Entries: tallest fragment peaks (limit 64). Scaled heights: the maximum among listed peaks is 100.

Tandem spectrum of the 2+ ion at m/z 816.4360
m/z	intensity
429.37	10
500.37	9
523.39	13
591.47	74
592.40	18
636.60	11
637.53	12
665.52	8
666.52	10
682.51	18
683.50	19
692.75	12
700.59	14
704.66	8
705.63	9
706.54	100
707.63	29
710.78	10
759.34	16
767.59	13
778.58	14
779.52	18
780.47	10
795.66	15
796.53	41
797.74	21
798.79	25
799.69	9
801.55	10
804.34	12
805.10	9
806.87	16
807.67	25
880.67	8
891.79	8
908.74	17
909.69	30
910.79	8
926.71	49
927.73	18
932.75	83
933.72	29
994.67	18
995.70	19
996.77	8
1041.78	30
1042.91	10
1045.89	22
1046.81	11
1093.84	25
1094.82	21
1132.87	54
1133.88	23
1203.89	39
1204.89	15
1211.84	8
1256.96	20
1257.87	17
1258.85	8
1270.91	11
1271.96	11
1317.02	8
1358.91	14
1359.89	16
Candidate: NSNLASLLIDPEFAK 99%
Mods: none; Formula: C73H118N18O24; Theoretical neutral mass: 1630.8566 Da; Error: +0.5 ppm; Share of listed intensity explained: 60%; Bonds covered: 7 of 14; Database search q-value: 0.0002; Residues the ladder does not order: N1-N3, P11-K15
What each peak is:
429.37	10	b4
500.37	9	b5
523.39	13	unassigned
591.47	74	y5
592.40	18	y5 13C
636.60	11	unassigned
637.53	12	unassigned
665.52	8	unassigned
666.52	10	unassigned
682.51	18	b7-H2O
683.50	19	b7-NH3
692.75	12	unassigned
700.59	14	b7
704.66	8	unassigned
705.63	9	unassigned
706.54	100	y6
707.63	29	y6 13C
710.78	10	unassigned
759.34	16	unassigned
767.59	13	unassigned
778.58	14	unassigned
779.52	18	unassigned
780.47	10	unassigned
795.66	15	b8-H2O
796.53	41	unassigned
797.74	21	unassigned
798.79	25	unassigned
799.69	9	unassigned
801.55	10	unassigned
804.34	12	unassigned
805.10	9	unassigned
806.87	16	unassigned
807.67	25	p-H2O++
880.67	8	unassigned
891.79	8	unassigned
908.74	17	b9-H2O
909.69	30	b9-NH3
910.79	8	b9-NH3 13C
926.71	49	b9
927.73	18	b9 13C
932.75	83	y8
933.72	29	y8 13C
994.67	18	unassigned
995.70	19	unassigned
996.77	8	unassigned
1041.78	30	b10
1042.91	10	b10 13C
1045.89	22	y9
1046.81	11	y9 13C
1093.84	25	unassigned
1094.82	21	unassigned
1132.87	54	y10
1133.88	23	y10 13C
1203.89	39	y11
1204.89	15	y11 13C
1211.84	8	unassigned
1256.96	20	unassigned
1257.87	17	unassigned
1258.85	8	unassigned
1270.91	11	unassigned
1271.96	11	unassigned
1317.02	8	y12
1358.91	14	unassigned
1359.89	16	unassigned

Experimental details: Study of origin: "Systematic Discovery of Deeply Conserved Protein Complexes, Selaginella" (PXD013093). Sampled organism(s): Selaginella moellendorffii. Experimental condition: run type: fraction series; material: green tissue; extract: native protein extract, size exclusion chromatography; fraction: SEC fraction 12. The proteins underwent trypsin digestion. Instrument | Orbitrap Fusion Lumos. Fragments were measured at unit resolution, so match them within 0.5 m/z.